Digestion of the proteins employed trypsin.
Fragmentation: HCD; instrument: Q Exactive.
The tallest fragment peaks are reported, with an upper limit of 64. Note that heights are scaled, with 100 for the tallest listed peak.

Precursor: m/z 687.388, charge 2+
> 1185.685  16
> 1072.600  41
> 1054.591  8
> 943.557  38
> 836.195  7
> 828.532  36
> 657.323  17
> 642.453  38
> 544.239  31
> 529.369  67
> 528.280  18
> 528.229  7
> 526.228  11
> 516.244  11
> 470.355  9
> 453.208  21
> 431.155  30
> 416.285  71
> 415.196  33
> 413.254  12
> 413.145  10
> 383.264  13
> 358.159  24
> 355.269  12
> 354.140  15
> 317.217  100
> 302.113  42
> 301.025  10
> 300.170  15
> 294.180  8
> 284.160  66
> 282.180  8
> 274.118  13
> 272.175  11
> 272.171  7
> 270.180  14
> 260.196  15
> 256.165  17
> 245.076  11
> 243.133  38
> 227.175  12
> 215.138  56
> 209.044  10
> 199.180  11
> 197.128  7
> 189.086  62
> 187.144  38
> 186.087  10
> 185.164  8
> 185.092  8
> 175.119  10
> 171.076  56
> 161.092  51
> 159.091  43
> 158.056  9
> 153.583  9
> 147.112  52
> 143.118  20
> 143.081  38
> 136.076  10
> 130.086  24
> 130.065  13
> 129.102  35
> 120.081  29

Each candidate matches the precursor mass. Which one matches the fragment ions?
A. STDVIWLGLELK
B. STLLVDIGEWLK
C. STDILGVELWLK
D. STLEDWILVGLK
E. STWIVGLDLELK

STLEDWILVGLK, candidate D.

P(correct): 99%
Assigned peaks:
129.102,y1-18
130.086,y1-17
147.112,y1
159.091,imm. W
161.092,a2
171.076,b2-18
187.144,TL-28 internal
189.086,b2
197.128,TL-18 internal
199.180,IL-28 internal
215.138,TL internal
227.175,IL internal
243.133,LE internal
245.076,ED internal
260.196,y2
270.180,LVG internal
272.175,WI-28 internal
274.118,DW-28 internal
284.160,b3-18
300.170,WI internal
302.113,DW internal
317.217,y3
358.159,LED internal
383.264,ILVG internal
413.145,EDW-18 internal
413.254,WIL internal
415.196,DWI internal
416.285,y4
431.155,EDW internal
528.229,b5-18
528.280,DWIL internal
529.369,y5
544.239,LEDW internal
642.453,y6
828.532,y7
943.557,y8
1054.591,y9-18
1072.600,y9
1185.685,y10